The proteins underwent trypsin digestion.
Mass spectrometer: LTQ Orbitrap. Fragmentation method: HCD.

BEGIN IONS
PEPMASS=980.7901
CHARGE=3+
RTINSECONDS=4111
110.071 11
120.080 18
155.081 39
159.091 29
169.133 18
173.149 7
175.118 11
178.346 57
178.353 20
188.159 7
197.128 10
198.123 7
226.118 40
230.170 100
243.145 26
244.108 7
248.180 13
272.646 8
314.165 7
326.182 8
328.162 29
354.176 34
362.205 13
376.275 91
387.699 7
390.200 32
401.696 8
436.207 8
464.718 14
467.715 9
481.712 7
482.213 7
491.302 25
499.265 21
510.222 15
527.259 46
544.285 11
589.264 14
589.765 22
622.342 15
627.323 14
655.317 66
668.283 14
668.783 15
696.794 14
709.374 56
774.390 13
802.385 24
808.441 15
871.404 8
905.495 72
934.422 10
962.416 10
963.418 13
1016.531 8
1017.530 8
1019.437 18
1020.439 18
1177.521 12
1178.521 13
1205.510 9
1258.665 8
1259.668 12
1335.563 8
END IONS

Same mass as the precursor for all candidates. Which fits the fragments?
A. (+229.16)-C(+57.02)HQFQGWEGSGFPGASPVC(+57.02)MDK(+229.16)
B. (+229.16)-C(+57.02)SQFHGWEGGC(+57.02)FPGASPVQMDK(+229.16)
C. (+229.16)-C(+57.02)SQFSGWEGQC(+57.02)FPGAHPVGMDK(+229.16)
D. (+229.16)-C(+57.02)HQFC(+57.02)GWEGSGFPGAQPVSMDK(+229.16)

(+229.16)-C(+57.02)HQFC(+57.02)GWEGSGFPGAQPVSMDK(+229.16), candidate D. Tally of matched b and y ions: 9 for A, 5 for B, 4 for C and 18 for D.

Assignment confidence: firm, 99%
Matched peaks:
- cleaved tag, 230.17
- y1, 376.28
- y6, 905.50
- b3, 655.32
- y4, 709.37
- b2, 527.26
- int QP, 226.12
- int PG, 155.08
- int PGAQ, 354.18
- b1, 390.20
- b3++, 328.16
- immonium W, 159.09
- y2, 491.30
- b4, 802.39
- a2, 499.27
- int PV-CO, 169.13
- b6 13C, 1020.44
- b6, 1019.44
- immonium F, 120.08
- b6++, 510.22
- y3, 622.34
- y5, 808.44
- a3, 627.32
- a1, 362.21
- a7 13C, 1178.52
- a4, 774.39
- b5 13C, 963.42
- a7, 1177.52
- y10 13C, 1259.67
- immonium H, 110.07
- y8-NH3++, 544.29
- a5, 934.42
- b5, 962.42
- int PV, 197.13
- b7, 1205.51
- y10, 1258.67
- b4++, 401.70
- y7-NH3 13C, 1017.53
- y7-NH3, 1016.53
- int QP-CO, 198.12
- int GW, 244.11
- b5++ 13C, 482.21
- b5++, 481.71